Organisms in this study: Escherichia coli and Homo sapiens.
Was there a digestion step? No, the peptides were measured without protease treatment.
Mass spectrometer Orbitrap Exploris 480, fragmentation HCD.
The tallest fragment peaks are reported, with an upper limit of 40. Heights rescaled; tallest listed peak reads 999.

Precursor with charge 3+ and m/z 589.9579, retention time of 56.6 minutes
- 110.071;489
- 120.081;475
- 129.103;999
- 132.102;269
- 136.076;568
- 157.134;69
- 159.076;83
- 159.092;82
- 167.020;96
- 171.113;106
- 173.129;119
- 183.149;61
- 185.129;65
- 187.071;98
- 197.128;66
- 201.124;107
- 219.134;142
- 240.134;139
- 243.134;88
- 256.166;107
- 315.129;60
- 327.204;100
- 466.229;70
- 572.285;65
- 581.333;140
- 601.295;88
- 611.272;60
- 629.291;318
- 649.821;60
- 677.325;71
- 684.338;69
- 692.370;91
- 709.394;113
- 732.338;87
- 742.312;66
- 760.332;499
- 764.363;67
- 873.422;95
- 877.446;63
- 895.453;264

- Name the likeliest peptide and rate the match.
  KSSYYMIGEQKFSSL
Posterior probability: 0.99
Could also be: nothing close

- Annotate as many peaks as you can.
  120.081	imm(F)
132.102	y1
136.076	imm(Y)
159.076	int(GE-CO)
171.113	int(IG)
187.071	int(GE)
201.124	y2-H2O
219.134	y2
315.129	int(GEQ)
466.229	b4
581.333	y5
601.295	a5
611.272	b5-H2O
629.291	b5
692.370	y6-NH3
709.394	y6
732.338	a6
742.312	b6-H2O
760.332	b6
873.422	b7
877.446	y8-H2O
895.453	y8

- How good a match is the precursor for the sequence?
  m/z (calc) = 589.9589; error = -1.7 ppm.

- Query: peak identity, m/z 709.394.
  The ion at m/z 709.394 is y6, corresponding to the last 6 residues (QKFSSL), charge 1+.

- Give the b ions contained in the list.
  b4, b5, b6 and b7.